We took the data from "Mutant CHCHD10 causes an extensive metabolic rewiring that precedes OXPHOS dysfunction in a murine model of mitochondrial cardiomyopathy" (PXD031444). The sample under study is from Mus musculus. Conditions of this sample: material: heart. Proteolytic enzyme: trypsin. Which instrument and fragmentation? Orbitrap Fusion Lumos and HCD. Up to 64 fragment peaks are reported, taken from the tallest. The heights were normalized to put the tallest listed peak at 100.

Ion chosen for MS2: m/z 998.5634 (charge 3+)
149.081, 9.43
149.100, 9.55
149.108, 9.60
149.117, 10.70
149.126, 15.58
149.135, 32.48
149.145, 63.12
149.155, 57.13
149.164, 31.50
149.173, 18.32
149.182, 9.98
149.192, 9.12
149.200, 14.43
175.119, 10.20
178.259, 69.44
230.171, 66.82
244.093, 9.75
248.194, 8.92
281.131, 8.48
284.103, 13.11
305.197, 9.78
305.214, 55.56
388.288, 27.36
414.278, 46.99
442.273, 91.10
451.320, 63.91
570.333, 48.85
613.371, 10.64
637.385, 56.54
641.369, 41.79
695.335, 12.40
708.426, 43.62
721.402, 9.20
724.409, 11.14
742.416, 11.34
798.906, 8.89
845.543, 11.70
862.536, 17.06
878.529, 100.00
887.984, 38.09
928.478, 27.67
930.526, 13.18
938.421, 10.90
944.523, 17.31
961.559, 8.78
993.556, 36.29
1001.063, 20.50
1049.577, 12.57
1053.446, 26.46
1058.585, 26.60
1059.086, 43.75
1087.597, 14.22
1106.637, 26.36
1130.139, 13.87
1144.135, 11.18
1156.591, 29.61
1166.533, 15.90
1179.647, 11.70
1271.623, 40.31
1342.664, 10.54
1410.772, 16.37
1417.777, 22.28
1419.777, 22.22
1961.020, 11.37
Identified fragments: {"305.214": "whole tag", "414.278": "a1", "442.273": "b1", "451.320": "y1", "570.333": "b2", "613.371": "a3", "637.385": "y3", "641.369": "b3", "708.426": "y4", "724.409": "b4-H2O", "742.416": "b4", "878.529": "y6", "887.984": "b11 2+", "928.478": "b6", "944.523": "b12 2+", "993.556": "y7", "1001.063": "b13 2+", "1049.577": "b14-H2O 2+", "1058.585": "b14 2+", "1059.086": "b14 2+ iso1", "1106.637": "y8", "1156.591": "b8", "1271.623": "b9", "1342.664": "b10"}
Candidate peptides: {"(tmtpro)-HQATGELDDAK(tmtpro)IIDGLAGEK(tmtpro)": "confident, 99%"}
Modified residues: a TMTpro tag on the N-terminus, a TMTpro tag on K11 and a TMTpro tag on K20; Molecular formula: C112[13C]21H220N28[15N]6O42; Calculated mass: 2992.6651 Da; Share of listed intensity explained: 54%; Backbone bonds with an ion: 15 of 19; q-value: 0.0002; Protein: von Willebrand factor A domain-containing protein 8 (Vwa8, Q8CC88); Residues: 1673-1692; Species: Mus musculus; Observed mass: 2992.668 Da; Stretches of unproven order: G5-E6, L7-D8, G15-L16, G18-E19